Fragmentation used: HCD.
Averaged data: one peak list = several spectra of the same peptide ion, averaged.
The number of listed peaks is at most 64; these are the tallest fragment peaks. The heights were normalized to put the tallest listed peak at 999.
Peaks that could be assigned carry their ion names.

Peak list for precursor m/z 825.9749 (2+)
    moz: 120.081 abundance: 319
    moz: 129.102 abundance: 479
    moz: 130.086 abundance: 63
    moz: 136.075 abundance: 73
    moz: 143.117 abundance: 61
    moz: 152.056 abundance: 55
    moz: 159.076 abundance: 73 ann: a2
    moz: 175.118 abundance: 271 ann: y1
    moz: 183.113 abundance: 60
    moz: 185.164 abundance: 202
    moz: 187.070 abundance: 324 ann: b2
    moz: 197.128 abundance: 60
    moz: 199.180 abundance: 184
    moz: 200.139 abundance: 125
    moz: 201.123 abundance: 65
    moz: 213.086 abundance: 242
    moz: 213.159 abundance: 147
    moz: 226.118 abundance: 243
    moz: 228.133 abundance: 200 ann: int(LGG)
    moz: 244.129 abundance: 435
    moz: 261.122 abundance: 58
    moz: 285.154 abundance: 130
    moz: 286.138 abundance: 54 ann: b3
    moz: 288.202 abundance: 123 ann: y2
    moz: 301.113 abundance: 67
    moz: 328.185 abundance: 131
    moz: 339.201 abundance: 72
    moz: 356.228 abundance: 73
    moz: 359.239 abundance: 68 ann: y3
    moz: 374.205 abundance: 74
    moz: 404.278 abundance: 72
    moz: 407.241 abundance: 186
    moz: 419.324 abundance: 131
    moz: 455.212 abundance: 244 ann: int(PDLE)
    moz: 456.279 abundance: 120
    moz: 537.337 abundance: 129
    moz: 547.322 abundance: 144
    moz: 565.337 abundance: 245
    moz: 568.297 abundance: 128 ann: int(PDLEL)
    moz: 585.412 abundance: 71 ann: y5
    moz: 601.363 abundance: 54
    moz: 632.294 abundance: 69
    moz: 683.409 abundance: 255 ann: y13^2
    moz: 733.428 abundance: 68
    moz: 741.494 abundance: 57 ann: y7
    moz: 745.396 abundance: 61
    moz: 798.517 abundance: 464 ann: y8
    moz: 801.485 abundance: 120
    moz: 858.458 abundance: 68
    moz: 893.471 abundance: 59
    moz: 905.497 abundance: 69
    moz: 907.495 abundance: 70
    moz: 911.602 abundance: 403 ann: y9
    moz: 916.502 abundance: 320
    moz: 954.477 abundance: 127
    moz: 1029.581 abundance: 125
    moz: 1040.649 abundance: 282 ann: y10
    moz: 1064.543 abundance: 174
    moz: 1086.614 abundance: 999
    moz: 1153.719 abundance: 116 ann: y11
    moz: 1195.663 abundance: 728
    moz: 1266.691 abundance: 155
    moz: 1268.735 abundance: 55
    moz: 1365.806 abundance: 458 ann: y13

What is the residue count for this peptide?
Length: 16 residues.

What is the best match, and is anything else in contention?
  GEVPDLELGGVLIALR (99%)

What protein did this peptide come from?
Uncharacterized protein YbiB (ybiB, P30177), residues 35 to 50.